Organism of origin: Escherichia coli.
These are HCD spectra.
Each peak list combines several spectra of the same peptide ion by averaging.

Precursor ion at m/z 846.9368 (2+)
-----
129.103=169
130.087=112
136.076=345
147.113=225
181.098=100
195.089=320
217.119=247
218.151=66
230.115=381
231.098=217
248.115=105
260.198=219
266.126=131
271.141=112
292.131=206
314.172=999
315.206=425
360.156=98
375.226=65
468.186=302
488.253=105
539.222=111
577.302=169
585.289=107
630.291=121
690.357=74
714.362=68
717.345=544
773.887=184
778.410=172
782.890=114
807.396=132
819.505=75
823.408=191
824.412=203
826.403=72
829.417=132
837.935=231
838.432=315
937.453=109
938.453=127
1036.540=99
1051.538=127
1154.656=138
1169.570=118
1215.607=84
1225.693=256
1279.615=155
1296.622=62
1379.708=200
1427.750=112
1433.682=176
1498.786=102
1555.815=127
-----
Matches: {"HGASDAPLRLNGEDLK": "99%"}
Modified residues: none
Calculated mass: 1691.8591 Da
Intensity explained: 41%
Backbone bonds with an ion: 8 of 15
Protein match: Aminopeptidase N (pepN, P04825)
Location: 45-60
Matched peaks:
y1-H2O: 129.103
y1-NH3: 130.087
y1: 147.113
b2: 195.089
b3-H2O: 248.115
y2: 260.198
b3: 266.126
y3: 375.226
b5: 468.186
b6: 539.222
b14++: 717.345
b15++: 773.887
y15++: 778.410
p-H2O++: 837.935
p-NH3++: 838.432
y10: 1154.656
y11: 1225.693
y13: 1427.750
b14: 1433.682
y14: 1498.786
y15: 1555.815